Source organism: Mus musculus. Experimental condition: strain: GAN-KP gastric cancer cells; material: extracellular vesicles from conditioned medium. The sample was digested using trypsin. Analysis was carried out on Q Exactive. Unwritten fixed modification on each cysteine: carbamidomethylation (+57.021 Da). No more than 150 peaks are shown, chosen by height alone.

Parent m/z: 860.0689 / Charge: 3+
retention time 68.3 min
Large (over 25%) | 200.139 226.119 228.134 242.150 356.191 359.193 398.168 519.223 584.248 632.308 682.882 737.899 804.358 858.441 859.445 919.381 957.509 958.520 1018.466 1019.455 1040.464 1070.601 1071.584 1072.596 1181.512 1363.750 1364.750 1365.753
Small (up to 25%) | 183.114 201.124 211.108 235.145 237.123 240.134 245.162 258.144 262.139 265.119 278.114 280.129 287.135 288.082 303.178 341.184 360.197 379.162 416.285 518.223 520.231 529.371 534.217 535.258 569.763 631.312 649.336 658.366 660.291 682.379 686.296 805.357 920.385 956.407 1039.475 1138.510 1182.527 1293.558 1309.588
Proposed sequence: DGPQWTDGVTVLQYVDGDLCPDK [99%]
Elemental formula: C112H168N28O40S
Precursor mass error: +6.0 ppm
Intensity explained: 34%
Protein: Cation-independent mannose-6-phosphate receptor (Igf2r, Q07113)
Species: Mus musculus
Residues whose order the peaks leave open: D1-Q4, T6-V9, T10-L12, G17-D18, D22-K23
Marked peaks:
262.139	y(2)
359.193	y(3)
519.223	y(4)
632.308	y(5)
804.358	y(7)
919.381	y(8)
1018.466	y(9)
1181.512	y(10)
1309.588	y(11)
398.168	b(4)
584.248	b(5)
956.407	b(9)
341.184	y(3)-H2O
1138.510	b(11)-H2O
240.134	internal-GVT-H2O
258.144	internal-GVT
288.082	internal-DGD
360.197	y(3) 13C
520.231	y(4) 13C
805.357	y(7) 13C
920.385	y(8) 13C